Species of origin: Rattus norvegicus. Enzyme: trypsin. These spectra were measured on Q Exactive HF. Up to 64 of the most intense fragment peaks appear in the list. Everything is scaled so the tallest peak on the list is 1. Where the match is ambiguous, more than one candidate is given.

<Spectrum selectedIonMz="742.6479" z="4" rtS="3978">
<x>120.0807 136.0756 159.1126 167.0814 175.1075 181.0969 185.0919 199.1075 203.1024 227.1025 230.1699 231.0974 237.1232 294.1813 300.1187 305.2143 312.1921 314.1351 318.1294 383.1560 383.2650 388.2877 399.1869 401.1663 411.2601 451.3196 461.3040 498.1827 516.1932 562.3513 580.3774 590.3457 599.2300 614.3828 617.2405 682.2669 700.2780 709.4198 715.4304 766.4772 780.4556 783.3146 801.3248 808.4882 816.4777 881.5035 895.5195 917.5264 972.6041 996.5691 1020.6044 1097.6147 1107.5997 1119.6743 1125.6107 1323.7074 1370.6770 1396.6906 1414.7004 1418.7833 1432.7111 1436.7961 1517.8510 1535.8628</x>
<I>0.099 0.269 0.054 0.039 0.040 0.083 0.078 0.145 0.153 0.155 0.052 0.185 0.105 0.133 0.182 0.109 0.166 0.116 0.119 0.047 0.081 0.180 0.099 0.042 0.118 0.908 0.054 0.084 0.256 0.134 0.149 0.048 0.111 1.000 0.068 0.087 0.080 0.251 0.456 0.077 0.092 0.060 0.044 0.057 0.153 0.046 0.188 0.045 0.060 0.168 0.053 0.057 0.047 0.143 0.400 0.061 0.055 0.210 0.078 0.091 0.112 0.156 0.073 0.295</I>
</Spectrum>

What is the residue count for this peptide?
Residue count: 21.

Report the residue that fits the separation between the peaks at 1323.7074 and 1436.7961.
They sit 113.0887 apart, and that matches leucine or isoleucine (L/I) (residue mass 113.0841).

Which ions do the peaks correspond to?
* 614.3828 = y2
* 451.3196 = y1
* 715.4304 = y3
* 1125.6107 = b7
* 1535.8628 = b11
* 136.0756 = Y immonium
* 516.1932 = internal PESSD
* 709.4198 = internal FK(+304.21)E
* 231.0974 = b2
* 300.1187 = b3-H2O
* 996.5691 = b6
* 312.1921 = internal PTL
* 1436.7961 = b10
* 227.1025 = internal EP
* 816.4777 = y4
* 203.1024 = a2
* 580.3774 = internal FK(+304.21)
* 199.1075 = internal PT
* 562.3513 = internal K(+304.21)E
* 294.1813 = internal PTL-H2O
* 318.1294 = b3
* 411.2601 = internal PTLV
* 314.1351 = internal PES
* 1432.7111 = y10
* 305.2143 = whole tag
* 120.0807 = F immonium
* 399.1869 = b4-H2O
* 1418.7833 = b10-H2O
* 181.0969 = internal PT-H2O
* 1414.7004 = y10-H2O
* 766.4772 = internal SVFK(+304.21)
* 1517.8510 = b11-H2O
* 617.2405 = internal PESSDT
* 1323.7074 = b9
* 1097.6147 = a7
* 808.4882 = internal VFK(+304.21)E
* 1107.5997 = b7-H2O
* 917.5264 = y5
* 401.1663 = internal PESS

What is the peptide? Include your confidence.
TESVFK(+304.21)EPTLVPESSDTTTYK(+304.21), probability 99%